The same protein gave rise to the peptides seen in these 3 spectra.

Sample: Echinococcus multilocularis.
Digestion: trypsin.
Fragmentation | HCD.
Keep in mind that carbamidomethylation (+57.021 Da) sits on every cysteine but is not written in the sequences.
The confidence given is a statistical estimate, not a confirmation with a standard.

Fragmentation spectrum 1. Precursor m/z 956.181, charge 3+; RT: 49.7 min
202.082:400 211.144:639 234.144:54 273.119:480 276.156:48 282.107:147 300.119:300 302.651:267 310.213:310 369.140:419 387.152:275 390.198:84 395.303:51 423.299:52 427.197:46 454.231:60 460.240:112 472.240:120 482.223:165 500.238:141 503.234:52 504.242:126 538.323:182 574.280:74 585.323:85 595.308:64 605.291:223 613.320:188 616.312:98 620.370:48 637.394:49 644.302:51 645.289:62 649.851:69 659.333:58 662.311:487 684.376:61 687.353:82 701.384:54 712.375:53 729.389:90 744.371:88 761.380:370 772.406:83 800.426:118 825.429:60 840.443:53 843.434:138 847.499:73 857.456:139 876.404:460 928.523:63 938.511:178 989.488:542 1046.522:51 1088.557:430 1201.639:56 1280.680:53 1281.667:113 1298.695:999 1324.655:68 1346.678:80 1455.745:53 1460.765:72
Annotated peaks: 276.16: y2, 390.20: y3, 504.24: y4, 605.29: y5, 662.31: y6, 761.38: y7, 876.40: y8, 989.49: y9, 1088.56: y10, 1201.64: y11, 1298.70: y12, 649.85: y12^2+, 616.31: b6, 729.39: b7, 800.43: b8, 857.46: b9, 1455.75: b15, 644.30: y6-18, 645.29: y6-17, 1280.68: y12-18, 1281.67: y12-17, 938.51: b10-18, 1324.66: b14-18, 211.14: internal LP, 282.11: internal PSD-18, 300.12: internal PSD, 310.21: internal PIV, 387.15: internal PSDS, 423.30: internal LPIV, 500.24: internal PSDSL, 538.32: internal PIVID, 613.32: internal PSDSLL, 637.39: internal PIVIDV
Top candidate: LALCTGLAGVPSDSLLPIVIDVGTNNEK, very high
Looks chimeric with: SNAITAATEAACMILSVDETIKNPESK/3 at m/z 955.47, with 202.08: b2, 234.14: y2, 273.12: b3, 460.24: y4, 574.28: y5, 1346.68: y12

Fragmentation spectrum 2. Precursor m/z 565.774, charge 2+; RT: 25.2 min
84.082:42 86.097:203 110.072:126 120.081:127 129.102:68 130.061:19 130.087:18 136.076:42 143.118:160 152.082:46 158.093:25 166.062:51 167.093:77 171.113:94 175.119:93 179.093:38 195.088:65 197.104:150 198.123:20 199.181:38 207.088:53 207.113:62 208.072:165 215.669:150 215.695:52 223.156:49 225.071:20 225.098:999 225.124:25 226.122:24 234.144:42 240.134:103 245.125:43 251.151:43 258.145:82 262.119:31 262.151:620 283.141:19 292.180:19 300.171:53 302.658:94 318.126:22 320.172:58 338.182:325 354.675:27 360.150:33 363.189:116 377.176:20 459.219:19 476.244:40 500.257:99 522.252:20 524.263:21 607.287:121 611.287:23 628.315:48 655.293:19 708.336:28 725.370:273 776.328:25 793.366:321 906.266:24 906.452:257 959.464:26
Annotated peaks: 175.12: y1, 262.15: y2, 377.18: y3, 476.24: y4, 607.29: y5, 793.37: y6, 906.45: y7, 522.25: y8^2+, 225.10: b2, 338.18: b3, 524.26: b4, 655.29: b5, 158.09: y1-17, 245.13: y2-17, 360.15: y3-17, 459.22: y4-17, 776.33: y6-17, 207.09: b2-18, 320.17: b3-18, 197.10: a2, 223.16: internal HL-28, 251.15: internal HL, 300.17: internal LW, 318.13: internal WM, 86.10: imm L/I, 110.07: imm H
Top candidate: SHLWMVDSR, very high

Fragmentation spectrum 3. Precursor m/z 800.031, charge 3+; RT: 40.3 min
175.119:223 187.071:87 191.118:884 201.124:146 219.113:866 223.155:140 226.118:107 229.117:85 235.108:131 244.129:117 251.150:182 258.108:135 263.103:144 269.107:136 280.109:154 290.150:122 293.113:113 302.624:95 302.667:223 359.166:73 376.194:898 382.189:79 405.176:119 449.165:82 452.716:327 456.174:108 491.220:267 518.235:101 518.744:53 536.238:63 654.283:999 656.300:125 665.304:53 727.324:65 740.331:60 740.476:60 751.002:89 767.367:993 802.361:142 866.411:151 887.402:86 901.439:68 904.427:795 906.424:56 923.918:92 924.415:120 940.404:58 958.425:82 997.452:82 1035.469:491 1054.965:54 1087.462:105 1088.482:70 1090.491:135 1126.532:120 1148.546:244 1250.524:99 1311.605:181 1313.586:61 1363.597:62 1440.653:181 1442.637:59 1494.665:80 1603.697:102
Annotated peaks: 175.12: y1, 376.19: y3, 491.22: y4, 654.28: y5, 767.37: y6, 904.43: y7, 452.72: y7^2+, 1035.47: y8, 518.24: y8^2+, 1148.55: y9, 1311.61: y10, 656.30: y10^2+, 1440.65: y11, 1603.70: y12, 802.36: y12^2+, 866.41: y13^2+, 923.92: y14^2+, 997.45: y15^2+, 1054.97: y16^2+, 1090.49: y17^2+, 727.32: y17^3+, 751.00: y18^3+, 219.11: b2, 290.15: b3, 405.18: b4, 958.43: b8, 1087.46: b9, 1250.52: b10, 1363.60: b11, 1494.67: b12, 359.17: y3-17, 887.40: y7-17, 940.40: b8-18, 191.12: a2, 187.07: internal AD, 223.16: internal HL-28, 235.11: internal DF-28, 244.13: internal DK, 251.15: internal HL, 258.11: internal AAD, 263.10: internal DF, 269.11: internal MH, 293.11: internal YE, 382.19: internal LMH, 449.17: internal ADFD, 456.17: internal YEY, 924.42: y14^2+ isotope
Top candidate: FAADFDKYEYLMHLYDSNR, very high

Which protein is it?
Malic enzyme (EmuJ_001145700, A0A068YNF1).

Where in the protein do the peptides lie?
FAADFDKYEYLMHLYDSNR (128-146), LALCTGLAGVPSDSLLPIVIDVGTNNEK (238-265), SHLWMVDSR (394-402).

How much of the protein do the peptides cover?
covered=56; length=643 residues; coverage=9%